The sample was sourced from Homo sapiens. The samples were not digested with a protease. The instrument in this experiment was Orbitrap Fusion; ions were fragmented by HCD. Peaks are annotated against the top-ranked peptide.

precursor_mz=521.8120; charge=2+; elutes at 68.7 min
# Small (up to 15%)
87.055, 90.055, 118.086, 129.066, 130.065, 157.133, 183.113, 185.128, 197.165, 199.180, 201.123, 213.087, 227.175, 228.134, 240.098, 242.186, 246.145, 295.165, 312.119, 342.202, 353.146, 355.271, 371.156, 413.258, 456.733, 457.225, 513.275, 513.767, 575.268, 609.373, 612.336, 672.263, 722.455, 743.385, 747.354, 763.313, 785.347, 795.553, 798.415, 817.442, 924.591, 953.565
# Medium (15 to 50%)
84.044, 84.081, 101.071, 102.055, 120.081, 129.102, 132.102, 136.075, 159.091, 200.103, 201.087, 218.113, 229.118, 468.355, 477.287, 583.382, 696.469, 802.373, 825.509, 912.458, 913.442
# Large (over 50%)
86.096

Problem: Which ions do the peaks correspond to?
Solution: 90.055: y1; 218.113: y2; 575.268: y5; 242.186: b2; 355.271: b3; 468.355: b4; 583.382: b5; 696.469: b6; 825.509: b7; 413.258: b7²⁺; 953.565: b8; 477.287: b8²⁺; 200.103: y2-H2O; 201.087: y2-NH3; 342.202: int. LLD; 84.044: imm E-H2O; 84.081: imm K-NH3; 86.096: imm L/I; 101.071: imm Q; 102.055: imm E

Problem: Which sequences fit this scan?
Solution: KILLDLEQA (0.99)
Probable second peptide in the scan: KLPDGTWNL (2+, m/z 522.28): 132.102: y1; 246.145: y2; 612.336: b6; 798.415: b7; 802.373: y7; 912.458: b8